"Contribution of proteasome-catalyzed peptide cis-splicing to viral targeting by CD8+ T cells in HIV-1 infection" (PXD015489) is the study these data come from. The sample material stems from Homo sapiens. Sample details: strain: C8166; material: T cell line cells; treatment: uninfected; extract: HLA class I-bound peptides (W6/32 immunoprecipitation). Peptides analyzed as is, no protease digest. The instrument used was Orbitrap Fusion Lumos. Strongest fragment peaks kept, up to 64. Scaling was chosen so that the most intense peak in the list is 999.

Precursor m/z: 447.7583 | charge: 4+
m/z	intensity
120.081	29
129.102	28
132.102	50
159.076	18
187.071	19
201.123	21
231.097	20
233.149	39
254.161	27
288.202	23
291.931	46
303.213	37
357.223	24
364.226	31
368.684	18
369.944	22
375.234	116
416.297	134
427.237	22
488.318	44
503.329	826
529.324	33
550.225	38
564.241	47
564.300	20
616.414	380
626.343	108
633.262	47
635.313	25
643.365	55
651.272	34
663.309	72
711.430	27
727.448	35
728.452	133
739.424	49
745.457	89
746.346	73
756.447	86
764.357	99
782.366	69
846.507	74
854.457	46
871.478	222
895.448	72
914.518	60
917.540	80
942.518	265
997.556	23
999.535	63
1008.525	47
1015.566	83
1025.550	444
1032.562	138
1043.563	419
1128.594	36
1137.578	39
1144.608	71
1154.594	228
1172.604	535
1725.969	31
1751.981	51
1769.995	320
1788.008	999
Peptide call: PRKFNLDATELSIRK, probability 95%
Mods: none
Formula: C79H134N24O23
Monoisotopic mass: 1787.0054 Da
Bonds covered: 11 of 14
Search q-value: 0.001
Protein: Syntaxin-6 (STX6, O43752)
Organism: Homo sapiens
Neutral mass: 1787.004 Da
Residues whose order the peaks leave open: P1-R2, K3-F4, R14-K15
Annotation:
ion	m/z
F immonium	120.081
y1-18	129.102
internal DA-28	159.076
internal DA	187.071
internal LS	201.123
internal TE	231.097
b2	254.161
y2	303.213
internal SIR	357.223
y6-18(2+)	364.226
y3	416.297
b7-18(2+)	427.237
y4	503.329
b4	529.324
y5	616.414
b5-17	626.343
b5	643.365
y6-18	727.448
a6	728.452
b6-17	739.424
y6	745.457
b6	756.447
y7	846.507
b7-17	854.457
b7	871.478
a8	914.518
y8	917.540
b8	942.518
a9	1015.566
b9-18	1025.550
y9	1032.562
b9	1043.563
a10	1144.608
b10-18	1154.594
b10	1172.604
precursor	1788.008